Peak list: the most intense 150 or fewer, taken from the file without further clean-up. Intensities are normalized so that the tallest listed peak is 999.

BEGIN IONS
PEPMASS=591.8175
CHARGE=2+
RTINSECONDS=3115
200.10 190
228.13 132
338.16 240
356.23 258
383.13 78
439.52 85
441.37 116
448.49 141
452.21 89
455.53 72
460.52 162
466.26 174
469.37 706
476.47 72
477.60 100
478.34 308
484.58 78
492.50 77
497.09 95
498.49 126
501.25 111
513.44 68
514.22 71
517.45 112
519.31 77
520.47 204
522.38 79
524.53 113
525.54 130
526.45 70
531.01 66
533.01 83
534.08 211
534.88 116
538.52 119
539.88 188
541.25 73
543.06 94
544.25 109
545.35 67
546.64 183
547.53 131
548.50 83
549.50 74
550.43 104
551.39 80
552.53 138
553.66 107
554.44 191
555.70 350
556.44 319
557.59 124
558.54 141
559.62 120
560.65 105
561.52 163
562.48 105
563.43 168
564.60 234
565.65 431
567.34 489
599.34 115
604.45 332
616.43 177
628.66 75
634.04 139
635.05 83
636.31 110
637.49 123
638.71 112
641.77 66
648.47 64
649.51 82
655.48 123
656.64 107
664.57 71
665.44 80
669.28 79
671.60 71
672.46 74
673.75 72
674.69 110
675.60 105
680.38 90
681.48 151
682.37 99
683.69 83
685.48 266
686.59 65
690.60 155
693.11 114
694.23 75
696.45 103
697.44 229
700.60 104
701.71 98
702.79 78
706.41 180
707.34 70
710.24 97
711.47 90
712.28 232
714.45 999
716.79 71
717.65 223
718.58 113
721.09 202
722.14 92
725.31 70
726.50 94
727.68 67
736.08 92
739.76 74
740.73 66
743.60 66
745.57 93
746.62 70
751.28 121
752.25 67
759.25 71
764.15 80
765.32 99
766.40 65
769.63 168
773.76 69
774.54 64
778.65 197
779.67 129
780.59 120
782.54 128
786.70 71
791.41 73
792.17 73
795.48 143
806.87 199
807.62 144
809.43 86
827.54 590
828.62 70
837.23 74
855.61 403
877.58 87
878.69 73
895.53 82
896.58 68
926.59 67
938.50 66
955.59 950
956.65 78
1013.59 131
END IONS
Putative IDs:
1. NIQLFTQYR (99%)
Matched intensity: 24%
Bonds covered: 5 of 8
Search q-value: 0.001
Order not shown by the fragments: N1-I2, Q7-R9
Matched peaks:
466.26 → y3
567.34 → y4
714.45 → y5
827.54 → y6
955.59 → y7
478.34 → y7 2+
228.13 → b2
356.23 → b3
469.37 → b4
616.43 → b5
696.45 → y5-H2O
697.44 → y5-NH3
956.65 → y7 13C

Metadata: The proteins were cleaved with trypsin. Expect fragment mass errors of up to 0.5 m/z.